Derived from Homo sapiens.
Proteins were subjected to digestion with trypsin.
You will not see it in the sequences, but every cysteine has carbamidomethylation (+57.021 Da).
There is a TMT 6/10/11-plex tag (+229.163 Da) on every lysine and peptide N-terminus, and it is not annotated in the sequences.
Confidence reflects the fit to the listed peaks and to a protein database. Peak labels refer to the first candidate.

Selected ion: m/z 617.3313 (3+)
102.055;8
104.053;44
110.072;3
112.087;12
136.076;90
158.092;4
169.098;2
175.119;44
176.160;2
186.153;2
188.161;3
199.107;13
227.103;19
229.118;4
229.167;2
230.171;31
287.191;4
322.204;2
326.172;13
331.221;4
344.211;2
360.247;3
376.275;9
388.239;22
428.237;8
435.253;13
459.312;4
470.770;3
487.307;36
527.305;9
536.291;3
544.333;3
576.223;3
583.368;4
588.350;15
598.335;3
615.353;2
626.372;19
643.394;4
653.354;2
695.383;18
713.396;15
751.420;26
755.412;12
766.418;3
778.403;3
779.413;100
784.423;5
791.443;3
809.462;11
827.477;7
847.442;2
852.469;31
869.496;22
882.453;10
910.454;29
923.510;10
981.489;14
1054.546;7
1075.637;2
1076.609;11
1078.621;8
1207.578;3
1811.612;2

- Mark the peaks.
  y1 175.119 | y2 331.221 | y4 544.333 | y5 643.394 | y5(2+) 322.204 | y7 869.496 | y7(2+) 435.253 | y8(2+) 470.770 | y9(2+) 536.291 | b1 287.191 | b2 388.239 | b3 487.307 | b5 779.413 | b6 910.454 | b7 981.489 | b9 1207.578 | y1-NH3 158.092 | y3-NH3 428.237 | y4-NH3 527.305 | y5-NH3 626.372 | y6-NH3 755.412 | y7-NH3 852.469 | y8-NH3 923.510 | y9-NH3 1054.546 | b4-H2O 598.335 | a2 360.247 | a3 459.312 | a5 751.420 | a6 882.453 | int. AP 169.098 | int. PE-CO 199.107 | int. PE 227.103 | int. VE 229.118 | int. PEV 326.172 | int. PEVVNR 695.383 | imm. E 102.055 | imm. M 104.053 | imm. R-NH3 112.087 | imm. Y 136.076 | whole tag 230.171

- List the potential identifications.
  GTVEYMAPEVVNRR [99%]

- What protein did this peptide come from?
  Ribosomal protein S6 kinase alpha-6 (RPS6KA6, Q9UK32), residues 235 to 248 (shared; other genes: 1).

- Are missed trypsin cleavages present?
  1, on the C-terminal side of R13.

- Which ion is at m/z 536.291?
  For m/z 536.291, the assignment is y9(2+): the last 9 residues (MAPEVVNRR), charge 2+.